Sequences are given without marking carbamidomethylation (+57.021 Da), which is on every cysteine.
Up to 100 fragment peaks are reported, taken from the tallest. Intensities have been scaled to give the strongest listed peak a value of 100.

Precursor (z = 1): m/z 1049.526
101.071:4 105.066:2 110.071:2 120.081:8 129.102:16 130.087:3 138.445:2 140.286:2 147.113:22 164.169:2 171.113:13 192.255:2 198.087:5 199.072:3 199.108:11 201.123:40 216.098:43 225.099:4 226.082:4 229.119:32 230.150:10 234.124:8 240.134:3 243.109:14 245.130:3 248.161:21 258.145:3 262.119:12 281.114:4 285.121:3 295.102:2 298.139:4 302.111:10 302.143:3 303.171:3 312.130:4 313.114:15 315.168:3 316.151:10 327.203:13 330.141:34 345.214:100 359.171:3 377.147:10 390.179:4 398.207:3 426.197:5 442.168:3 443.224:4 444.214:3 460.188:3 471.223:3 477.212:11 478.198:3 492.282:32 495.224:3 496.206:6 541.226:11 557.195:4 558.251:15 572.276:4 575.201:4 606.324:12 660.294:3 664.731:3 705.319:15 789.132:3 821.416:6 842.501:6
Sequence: DISQNFPTK
Confidence: 0.99
Explained intensity: 80%
Backbone bonds with an ion: 7 of 8
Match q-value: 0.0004
Organism: Mus musculus
Precursor neutral mass: 1048.519 Da
Identified fragments: 147.113 is y(1), 248.161 is y(2), 345.214 is y(3), 492.282 is y(4), 606.324 is y(5), 821.416 is y(7), 229.119 is b(2), 316.151 is b(3), 444.214 is b(4), 558.251 is b(5), 705.319 is b(6), 129.102 is y(1)-H2O, 230.150 is y(2)-H2O, 327.203 is y(3)-H2O, 426.197 is b(4)-H2O, 541.226 is b(5)-NH3, 201.123 is a(2), 171.113 is internal PT-CO, 198.087 is internal SQ-H2O, 199.108 is internal PT, 216.098 is internal SQ, 234.124 is internal NF-CO, 243.109 is internal QN, 245.130 is internal FP, 262.119 is internal NF, 312.130 is internal SQN-H2O, 330.141 is internal SQN, 359.171 is internal NFP, 390.179 is internal QNF, 443.224 is internal ISQN, 477.212 is internal SQNF, 101.071 is immonium Q, 120.081 is immonium F

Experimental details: The biological material was derived from Mus musculus. The enzyme used for digestion was trypsin. The peptides were measured on Q Exactive HF.